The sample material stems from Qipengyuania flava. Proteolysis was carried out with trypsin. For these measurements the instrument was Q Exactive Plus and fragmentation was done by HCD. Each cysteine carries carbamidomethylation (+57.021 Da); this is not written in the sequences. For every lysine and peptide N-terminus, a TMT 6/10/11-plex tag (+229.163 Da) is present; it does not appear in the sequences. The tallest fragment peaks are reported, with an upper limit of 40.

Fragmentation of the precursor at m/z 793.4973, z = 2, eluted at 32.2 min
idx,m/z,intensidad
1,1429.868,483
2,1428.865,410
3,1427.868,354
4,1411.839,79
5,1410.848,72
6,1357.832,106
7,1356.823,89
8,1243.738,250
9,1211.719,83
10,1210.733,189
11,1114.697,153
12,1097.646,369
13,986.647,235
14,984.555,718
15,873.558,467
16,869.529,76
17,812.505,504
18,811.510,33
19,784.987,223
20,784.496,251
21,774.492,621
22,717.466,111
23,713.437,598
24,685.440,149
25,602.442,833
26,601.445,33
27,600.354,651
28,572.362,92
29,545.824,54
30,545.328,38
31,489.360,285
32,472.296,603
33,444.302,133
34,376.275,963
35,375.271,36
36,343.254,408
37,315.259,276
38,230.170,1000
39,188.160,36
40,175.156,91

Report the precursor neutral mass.
In daltons, 1584.980, from (m/z − 1.00728) × 2.

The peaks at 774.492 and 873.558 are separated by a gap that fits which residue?
The match is valine (V): gap 99.066, residue mass 99.068.

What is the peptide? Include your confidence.
LEQLVGDLIK
Confidence: 0.99
Close rivals: none close

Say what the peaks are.
230.170	whole tag
315.259	a1
343.254	b1
376.275	y1
444.302	a2
472.296	b2
489.360	y2
572.362	a3
600.354	b3
602.442	y3
685.440	a4
713.437	b4
717.466	y4
774.492	y5
784.496	parent-H2O++
784.987	parent-NH3++
812.505	b5
869.529	b6
873.558	y6
984.555	b7
986.647	y7
1097.646	b8
1114.697	y8
1243.738	y9